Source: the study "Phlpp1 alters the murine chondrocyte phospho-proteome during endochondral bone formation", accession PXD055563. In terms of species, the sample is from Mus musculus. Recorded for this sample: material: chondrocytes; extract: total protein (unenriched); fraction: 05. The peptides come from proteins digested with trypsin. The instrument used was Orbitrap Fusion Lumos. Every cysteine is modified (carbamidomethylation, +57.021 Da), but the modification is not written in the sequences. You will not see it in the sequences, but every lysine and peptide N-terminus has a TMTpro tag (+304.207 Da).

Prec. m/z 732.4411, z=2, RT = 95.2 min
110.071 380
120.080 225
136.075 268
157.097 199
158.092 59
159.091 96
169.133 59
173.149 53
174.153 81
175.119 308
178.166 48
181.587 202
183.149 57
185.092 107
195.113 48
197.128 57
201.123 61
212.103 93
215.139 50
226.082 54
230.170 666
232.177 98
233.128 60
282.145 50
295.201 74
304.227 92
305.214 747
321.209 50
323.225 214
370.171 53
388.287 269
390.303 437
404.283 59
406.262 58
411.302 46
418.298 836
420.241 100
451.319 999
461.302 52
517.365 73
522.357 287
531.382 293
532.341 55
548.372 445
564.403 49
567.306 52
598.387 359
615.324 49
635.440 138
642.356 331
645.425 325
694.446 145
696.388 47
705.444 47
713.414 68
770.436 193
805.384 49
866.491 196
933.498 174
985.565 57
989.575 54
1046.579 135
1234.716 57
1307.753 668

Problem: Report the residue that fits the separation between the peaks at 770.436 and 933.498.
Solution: The residue matching the gap of 163.062 is tyrosine (Y), residue mass 163.063.

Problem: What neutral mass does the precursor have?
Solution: Computed: 1462.868 Da. Method: (m/z − 1.00728) × 2.

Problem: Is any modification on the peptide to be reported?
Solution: Nope.

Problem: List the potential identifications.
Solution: ILYGDFK - almost certain

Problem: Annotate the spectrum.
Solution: 451.319 = y1; 598.387 = y2; 713.414 = y3; 770.436 = y4; 933.498 = y5; 1046.579 = y6; 418.298 = b1; 531.382 = b2; 694.446 = b3; 866.491 = b5; 696.388 = y3-17; 390.303 = a1; 120.080 = imm. F; 136.075 = imm. Y; 305.214 = tag ion

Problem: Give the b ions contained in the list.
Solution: b1, b2, b3 and b5.

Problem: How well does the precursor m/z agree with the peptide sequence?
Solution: Taking 732.4413 as the calculated m/z, the error equals -0.3 ppm.

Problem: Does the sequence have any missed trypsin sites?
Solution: No missed sites.

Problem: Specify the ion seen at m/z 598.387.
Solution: That peak, m/z 598.387, is y2: the last 2 residues (FK), charge 1+.